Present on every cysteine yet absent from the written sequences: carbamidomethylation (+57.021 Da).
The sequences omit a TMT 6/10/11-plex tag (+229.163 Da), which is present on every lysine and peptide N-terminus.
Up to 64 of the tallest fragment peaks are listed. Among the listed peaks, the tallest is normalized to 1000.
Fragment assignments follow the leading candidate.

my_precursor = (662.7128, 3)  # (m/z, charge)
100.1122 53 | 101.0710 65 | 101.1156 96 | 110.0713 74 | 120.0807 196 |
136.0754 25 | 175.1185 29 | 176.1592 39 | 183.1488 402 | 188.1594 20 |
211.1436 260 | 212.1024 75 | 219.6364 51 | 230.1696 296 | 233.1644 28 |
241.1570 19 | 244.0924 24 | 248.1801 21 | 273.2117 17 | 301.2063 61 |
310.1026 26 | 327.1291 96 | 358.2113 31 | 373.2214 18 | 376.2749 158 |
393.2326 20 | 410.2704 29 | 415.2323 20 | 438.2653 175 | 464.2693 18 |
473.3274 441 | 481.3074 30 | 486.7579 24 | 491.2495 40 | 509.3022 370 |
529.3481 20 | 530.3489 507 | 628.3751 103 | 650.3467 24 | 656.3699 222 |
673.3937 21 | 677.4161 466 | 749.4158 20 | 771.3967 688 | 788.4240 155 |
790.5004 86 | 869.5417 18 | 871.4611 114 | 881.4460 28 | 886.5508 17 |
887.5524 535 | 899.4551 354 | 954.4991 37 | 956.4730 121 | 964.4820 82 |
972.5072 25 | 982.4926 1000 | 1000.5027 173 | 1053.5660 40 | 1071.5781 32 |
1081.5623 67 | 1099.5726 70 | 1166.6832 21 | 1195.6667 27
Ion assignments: y1 +K (376.2749) | y2 +P (473.3274) | y3 +G (530.3489) | y4 +F (677.4161) | y5 +L (790.5004) | y6 +P (887.5524) | b1 +A (301.2063) | b2 +H (438.2653) | b2(2+) (219.6364) | b3 +A (509.3022) | b4 +F (656.3699) | b5 +D (771.3967) | b6 +Q (899.4551) | b7 +T (1000.5027) | b8 +V (1099.5726) | b6-18 (881.4460) | b7-18 (982.4926) | b8-18 (1081.5623) | a1 (273.2117) | a2 (410.2704) | a3 (481.3074) | a4 (628.3751) | a6 (871.4611) | a7 (972.5072) | a8 (1071.5781) | PL-28 internal (183.1488) | PL internal (211.1436) | DQ internal (244.0924) | PLF internal (358.2113) | PLFG internal (415.2323) | immonium Q (101.0710) | immonium H (110.0713) | immonium F (120.0807) | intact tag (230.1696)
Possible sequences:
- AHAFDQTVPLFGPK: near certain, 99%
Mods: only the fixed ones
Theoretical neutral mass: 1985.1140 Da
Bond coverage: 13 of 13
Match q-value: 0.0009
Protein: Uncharacterized protein (NEMVEDRAFT_v1g200105, A7RPE6)
Protein positions: 1230-1243
Taxon: Nematostella vectensis
Neutral mass: 1985.117 Da
Stretches of unproven order: none

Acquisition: The biological material was derived from Nematostella vectensis. The protease here was trypsin. MS used: Q Exactive.